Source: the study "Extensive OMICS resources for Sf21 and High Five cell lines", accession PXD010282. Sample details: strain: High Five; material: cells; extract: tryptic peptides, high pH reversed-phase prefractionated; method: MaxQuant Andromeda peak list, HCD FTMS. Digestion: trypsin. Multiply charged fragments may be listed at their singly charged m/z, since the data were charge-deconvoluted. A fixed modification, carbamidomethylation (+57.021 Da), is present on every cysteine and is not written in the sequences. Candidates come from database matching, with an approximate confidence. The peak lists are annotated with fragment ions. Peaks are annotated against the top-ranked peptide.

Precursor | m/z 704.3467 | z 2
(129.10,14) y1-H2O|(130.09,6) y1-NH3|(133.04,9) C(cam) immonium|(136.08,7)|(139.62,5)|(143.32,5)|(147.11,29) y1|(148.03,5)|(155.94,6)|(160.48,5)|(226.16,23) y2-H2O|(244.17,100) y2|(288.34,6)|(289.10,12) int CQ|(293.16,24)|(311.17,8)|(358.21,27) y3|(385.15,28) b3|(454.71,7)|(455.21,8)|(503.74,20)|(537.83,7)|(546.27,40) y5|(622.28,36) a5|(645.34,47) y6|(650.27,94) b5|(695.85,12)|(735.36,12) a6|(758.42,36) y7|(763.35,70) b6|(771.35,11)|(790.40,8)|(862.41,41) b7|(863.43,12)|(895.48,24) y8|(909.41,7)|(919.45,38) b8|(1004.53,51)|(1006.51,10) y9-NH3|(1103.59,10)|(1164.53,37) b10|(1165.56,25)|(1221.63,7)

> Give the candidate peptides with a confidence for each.
- [-17.0265]-QLCQHIVGMNPK (near certain)

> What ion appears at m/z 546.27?
The peak at m/z 546.27 is assigned to y5, which represents the last 5 residues (GMNPK), charge 1+.

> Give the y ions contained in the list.
y1, y2, y3, y5, y6, y7 and y8.

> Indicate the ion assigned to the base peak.
Peak at m/z 244.17, assigned y2: the last 2 residues (PK), charge 1+.

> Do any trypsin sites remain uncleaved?
No missed cleavages.